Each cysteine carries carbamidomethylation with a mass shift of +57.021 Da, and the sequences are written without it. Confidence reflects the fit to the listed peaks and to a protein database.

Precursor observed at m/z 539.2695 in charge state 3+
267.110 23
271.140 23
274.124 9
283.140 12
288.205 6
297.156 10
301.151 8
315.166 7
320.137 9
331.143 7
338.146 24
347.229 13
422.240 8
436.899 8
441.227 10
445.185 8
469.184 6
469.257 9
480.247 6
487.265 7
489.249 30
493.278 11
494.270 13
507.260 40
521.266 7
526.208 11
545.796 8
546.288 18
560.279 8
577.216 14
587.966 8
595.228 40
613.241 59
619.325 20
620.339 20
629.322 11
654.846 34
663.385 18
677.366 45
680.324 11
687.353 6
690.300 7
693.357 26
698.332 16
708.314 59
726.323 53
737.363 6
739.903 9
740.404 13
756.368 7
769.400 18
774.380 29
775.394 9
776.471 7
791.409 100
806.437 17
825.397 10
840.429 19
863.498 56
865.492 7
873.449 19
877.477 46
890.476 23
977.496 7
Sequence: EHAMGSIVNGLCLSK
Assignment confidence: 0.99
Mods: only the fixed ones; Molecular formula: C67H114N20O22S2; Precursor error: +0.5 ppm; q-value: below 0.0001
Fragment ions: 267.110 is b2; 271.140 is int. VNG; 274.124 is int. LC; 320.137 is b3-18; 331.143 is int. GLC; 338.146 is b3; 347.229 is y3; 445.185 is int. NGLC; 469.184 is b4; 489.249 is y4-18; 493.278 is y9-18(2+); 507.260 is y4; 526.208 is b5; 545.796 is y10(2+); 595.228 is b6-18; 613.241 is b6; 620.339 is y5; 677.366 is y6; 698.332 is a7; 708.314 is b7-18; 726.323 is b7; 774.380 is y7-17; 791.409 is y7; 825.397 is b8; 873.449 is y8-17; 890.476 is y8

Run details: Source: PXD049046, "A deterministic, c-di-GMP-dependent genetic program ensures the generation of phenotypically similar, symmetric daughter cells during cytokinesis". The biological source of the sample is Myxococcus xanthus. Sample conditions: material: cells; treatment: biotin 100 µM and cephalexin 35 µg/ml; time: 4 h; medium: 1% CTT liquid medium; extract: streptavidin enrichment of biotinylated proteins, on-bead tryptic digest. enzyme=trypsin. Run on Orbitrap Exploris 480, fragmented with HCD.